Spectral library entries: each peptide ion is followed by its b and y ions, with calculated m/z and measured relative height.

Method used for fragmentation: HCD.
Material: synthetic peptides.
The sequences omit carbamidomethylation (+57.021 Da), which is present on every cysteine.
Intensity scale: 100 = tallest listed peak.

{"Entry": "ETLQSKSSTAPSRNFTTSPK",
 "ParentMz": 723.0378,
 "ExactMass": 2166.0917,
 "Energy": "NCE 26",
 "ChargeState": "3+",
 "peakList": [[848.437,100,"y16^2+"],[740.873,79,"y14^2+"],[680.361,64,"y6"],[912.466,51,"y17^2+"],[244.166,43,"y2"],[804.921,34,"y15^2+"],[962.479,27,"b9"],[969.008,23,"y18^2+"],[697.357,19,"y13^2+"],[603.317,16,"y11^2+"],[567.799,15,"y10^2+"],[231.098,14,"b2"],[472.240,13,"b4"],[559.272,11,"b5"],[344.182,9,"b3"],[609.304,9,"b12^2+"],[331.198,7,"y3"],[687.355,7,"b13^2+"],[147.113,2,"y1"]]}

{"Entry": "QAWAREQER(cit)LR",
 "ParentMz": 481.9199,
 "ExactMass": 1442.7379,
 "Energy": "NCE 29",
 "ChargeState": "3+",
 "peakList": [[622.828,100,"y9^2+"],[529.789,84,"y8^2+"],[494.270,27,"y7^2+"],[658.347,24,"y10^2+"],[175.119,16,"y1"],[288.203,14,"y2"],[574.331,12,"y4"],[445.288,9,"y3"],[200.103,7,"b2"],[702.389,3,"y5"],[742.363,3,"b6"]]}

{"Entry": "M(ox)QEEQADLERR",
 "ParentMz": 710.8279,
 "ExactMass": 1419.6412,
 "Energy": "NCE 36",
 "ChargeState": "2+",
 "peakList": [[175.119,100,"y1"],[573.347,80,"y4"],[331.220,64,"y2"],[508.760,45,"y8^2+"],[444.238,40,"y7^2+"],[637.310,31,"y10^2+"],[276.101,29,"b2"],[405.144,23,"b3"],[759.411,12,"y6"],[534.186,10,"b4"],[688.374,10,"y5"],[1145.555,8,"y9"],[1016.512,7,"y8"],[887.469,6,"y7"],[380.209,5,"y6^2+"],[460.263,5,"y3"],[848.309,4,"b7"],[662.245,3,"b5"],[344.690,2,"y5^2+"],[733.282,2,"b6"],[1246.537,2,"b10"]]}

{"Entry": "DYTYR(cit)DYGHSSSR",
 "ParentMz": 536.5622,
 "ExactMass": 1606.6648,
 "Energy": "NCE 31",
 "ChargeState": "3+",
 "peakList": [[908.386,100,"y8"],[454.696,69,"y8^2+"],[436.215,64,"y4"],[630.295,55,"y6"],[793.359,52,"y7"],[279.098,51,"b2"],[397.183,50,"y7^2+"],[665.295,43,"y11^2+"],[614.771,29,"y10^2+"],[533.239,28,"y9^2+"],[573.274,27,"y5"],[380.145,20,"b3"],[287.141,19,"y5^2+"],[349.183,16,"y3"],[315.651,14,"y6^2+"],[1065.471,11,"y9"],[175.119,9,"y1"],[262.151,5,"y2"],[543.209,2,"b4"]]}

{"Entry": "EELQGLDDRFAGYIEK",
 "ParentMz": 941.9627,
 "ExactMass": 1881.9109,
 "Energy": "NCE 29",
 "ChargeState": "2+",
 "peakList": [[812.920,100,"y14^2+"],[1383.690,73,"y12"],[276.155,61,"y2"],[1494.686,59,"b13"],[1607.770,56,"b14"],[259.092,55,"b2"],[1098.558,44,"y9"],[147.113,40,"y1"],[747.847,34,"b13^2+"],[1736.813,33,"b15"],[756.378,32,"y13^2+"],[1213.585,32,"y10"],[609.324,29,"y5"],[389.239,28,"y3"],[983.531,27,"y8"],[877.441,26,"y15^2+"],[1274.601,26,"b11"],[1331.623,25,"b12"],[372.177,21,"b3"],[692.349,21,"y12^2+"],[680.361,8,"y6"],[785.368,8,"b7"],[1326.669,8,"y11"],[1511.749,8,"y13"],[552.303,7,"y4"],[557.257,6,"b5"],[868.910,6,"b15^2+"],[1056.496,6,"b9"]]}

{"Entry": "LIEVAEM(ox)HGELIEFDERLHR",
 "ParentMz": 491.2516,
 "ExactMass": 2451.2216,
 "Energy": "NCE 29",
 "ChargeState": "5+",
 "peakList": [[551.275,100,"y8^2+"],[486.754,47,"y7^2+"],[355.706,46,"y5^2+"],[356.218,21,"b3"],[227.175,20,"b2"],[413.220,14,"y6^2+"],[563.266,13,"b10^2+"],[607.817,13,"y9^2+"],[175.119,12,"y1"],[666.655,12,"y16^3+"],[1125.525,10,"b10"],[757.392,7,"y12^2+"],[825.921,6,"y13^2+"],[291.185,5,"y4^2+"],[550.950,5,"y13^3+"],[599.962,5,"y14^3+"],[324.839,4,"y7^3+"],[642.976,4,"y15^3+"],[1238.609,4,"b11"],[455.286,3,"b4"],[619.808,3,"b11^2+"],[664.359,3,"y10^2+"],[699.678,3,"y17^3+"],[312.178,1,"y2"],[470.234,1,"b8^2+"]]}